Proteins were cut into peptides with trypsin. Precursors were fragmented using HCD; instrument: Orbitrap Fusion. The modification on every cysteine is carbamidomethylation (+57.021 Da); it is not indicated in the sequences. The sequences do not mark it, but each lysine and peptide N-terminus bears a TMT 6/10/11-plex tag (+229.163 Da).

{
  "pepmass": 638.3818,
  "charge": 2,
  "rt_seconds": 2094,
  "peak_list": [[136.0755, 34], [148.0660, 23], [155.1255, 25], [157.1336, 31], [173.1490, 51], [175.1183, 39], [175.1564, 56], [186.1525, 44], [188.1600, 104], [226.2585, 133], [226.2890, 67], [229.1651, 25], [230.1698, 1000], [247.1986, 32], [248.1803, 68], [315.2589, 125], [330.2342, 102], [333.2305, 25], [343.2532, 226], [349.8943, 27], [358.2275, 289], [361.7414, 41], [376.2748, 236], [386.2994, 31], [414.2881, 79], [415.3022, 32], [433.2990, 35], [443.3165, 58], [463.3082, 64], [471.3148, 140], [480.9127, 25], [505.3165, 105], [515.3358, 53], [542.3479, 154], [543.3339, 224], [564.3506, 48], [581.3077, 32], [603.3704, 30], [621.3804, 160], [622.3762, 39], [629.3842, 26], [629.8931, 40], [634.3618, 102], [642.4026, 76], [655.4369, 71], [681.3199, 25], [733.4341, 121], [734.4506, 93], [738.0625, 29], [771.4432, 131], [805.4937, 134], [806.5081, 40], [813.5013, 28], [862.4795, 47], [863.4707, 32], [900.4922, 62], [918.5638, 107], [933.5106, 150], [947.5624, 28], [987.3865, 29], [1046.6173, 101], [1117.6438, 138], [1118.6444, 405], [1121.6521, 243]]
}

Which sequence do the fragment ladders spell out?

With m/z 638.3818 and charge 2+, the precursor has a neutral mass of 1274.749 Da.

y series, read from the C-terminus, beginning at water plus a proton (19.018):
y1 376.2748: +357.2570 = K(+229.16)
y2 505.3165: +129.0417 = E
y3 634.3618: +129.0453 = E
y4 733.4341: +99.0723 = V
y5 862.4795: +129.0454 = E
y6 933.5106: +71.0311 = A
The whole peptide (MH+) lies 342.25 above the last y ion, matching L/I with the terminal +229.16

Series: b; read from: N-terminus; start: a proton (1.007):
b1 343.2532: +342.2459 = L/I with the terminal +229.16
b2 414.2881: +71.0349 = A
b3 543.3339: +129.0458 = E
b4 642.4026: +99.0687 = V
b5 771.4432: +129.0406 = E
b6 900.4922: +129.0490 = E
Going from the last b ion to the whole peptide (MH+ minus water): 357.25 = K(+229.16)

The sequence assigned to this spectrum is LAEVEEK, and its computed mass is 1274.749 Da. The ladders do not distinguish L from I.

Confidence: confident, 99%
Matched peaks: 230.1698 is tag ion, 376.2748 is y1, 343.2532 is b1, 543.3339 is b3, 933.5106 is y6, 771.4432 is b5, 315.2589 is a1, 733.4341 is y4, 505.3165 is y2, 634.3618 is y3, 414.2881 is b2, 642.4026 is b4, 900.4922 is b6, 515.3358 is a3, 862.4795 is y5, 386.2994 is a2, 629.3842 is prec-H2O++